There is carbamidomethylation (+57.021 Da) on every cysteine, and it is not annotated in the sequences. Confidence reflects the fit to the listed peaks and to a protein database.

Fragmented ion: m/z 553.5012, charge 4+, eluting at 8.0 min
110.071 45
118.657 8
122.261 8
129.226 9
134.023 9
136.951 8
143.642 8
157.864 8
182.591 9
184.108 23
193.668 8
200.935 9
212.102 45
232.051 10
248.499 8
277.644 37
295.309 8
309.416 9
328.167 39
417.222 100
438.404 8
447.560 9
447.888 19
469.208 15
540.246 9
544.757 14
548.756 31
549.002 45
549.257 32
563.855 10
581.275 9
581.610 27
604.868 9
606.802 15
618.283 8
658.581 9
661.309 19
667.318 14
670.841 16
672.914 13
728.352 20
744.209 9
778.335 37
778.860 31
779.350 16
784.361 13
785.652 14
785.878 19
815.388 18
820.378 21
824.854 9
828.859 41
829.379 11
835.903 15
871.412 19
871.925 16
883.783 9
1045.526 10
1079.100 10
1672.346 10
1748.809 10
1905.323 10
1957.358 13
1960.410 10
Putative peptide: [Gln->pyro-Glu]-QTQEATNDQNRGTETHGQGR [90%]
Calculated monoisotopic mass: 2209.9697 Da; Error: +2.7 ppm; Backbone bonds with an ion: 9 of 19; Protein match: Cornulin (CRNN, Q9UBG3); Position in protein: 256-275; Protein's organism: Homo sapiens; Precursor neutral mass: 2209.976 Da
Matched peaks: 417.222 -> y4 | 549.002 -> parent-H2O⁴⁺ | 110.071 -> immonium H | 328.167 -> y6²⁺ | 277.644 -> y5²⁺ | 549.257 -> parent-NH3⁴⁺ | 728.352 -> y13²⁺ | 871.412 -> y16²⁺ | 670.841 -> y12²⁺ | 835.903 -> y15²⁺ | 469.208 -> internal-TETH | 606.802 -> y11²⁺ | 784.361 -> y7 | 581.275 -> y16³⁺ | 447.560 -> y12³⁺

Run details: Biological source: Homo sapiens. enzyme=trypsin. Fragmentation technique: HCD.